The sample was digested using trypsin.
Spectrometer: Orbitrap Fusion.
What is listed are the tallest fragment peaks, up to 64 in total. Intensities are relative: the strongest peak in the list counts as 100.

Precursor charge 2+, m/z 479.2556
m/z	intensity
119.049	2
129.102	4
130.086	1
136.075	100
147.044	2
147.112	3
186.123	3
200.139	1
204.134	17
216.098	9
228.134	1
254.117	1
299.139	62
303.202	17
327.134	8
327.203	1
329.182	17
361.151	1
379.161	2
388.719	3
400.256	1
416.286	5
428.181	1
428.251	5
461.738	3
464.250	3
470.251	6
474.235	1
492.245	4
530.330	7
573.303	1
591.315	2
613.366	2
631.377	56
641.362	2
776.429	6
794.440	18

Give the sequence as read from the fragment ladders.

Precursor (2+) at m/z 479.2556: neutral mass 956.497 Da.

y series, C-terminal end first, starting from the mass of water plus a proton (19.018):
y1 147.112: +128.094 = K
y2 204.134: +57.022 = G
y3 303.202: +99.068 = V
y4 416.286: +113.084 = L/I
y5 530.330: +114.044 = N
y6 631.377: +101.047 = T
y7 794.440: +163.063 = Y
Final y -> MH+: 163.06 = Y

In the b series, reading runs from the N-terminus and begins at a proton (1.007):
b2 327.134: +326.127 = tentatively Y + Y
b3 428.181: +101.047 = T

The peptide in the match is YYTNIVGK, at 956.497 Da by calculation. The masses do not tell L from I, so that choice is not read from the ladders.

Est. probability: 99%
Peak labels: 129.102 y1-H2O | 130.086 y1-NH3 | 136.075 imm(Y) | 147.112 y1 | 186.123 y2-H2O | 200.139 int(NI-CO) | 204.134 y2 | 216.098 int(TN) | 228.134 int(NI) | 299.139 a2 | 303.202 y3 | 327.134 b2 | 327.203 int(NIV) | 329.182 int(TNI) | 361.151 int(YTN-H2O) | 379.161 int(YTN) | 388.719 y7-H2O²⁺ | 416.286 y4 | 428.181 b3 | 428.251 int(TNIV) | 470.251 precursor-H2O²⁺ | 492.245 int(YTNI) | 530.330 y5 | 613.366 y6-H2O | 631.377 y6 | 776.429 y7-H2O | 794.440 y7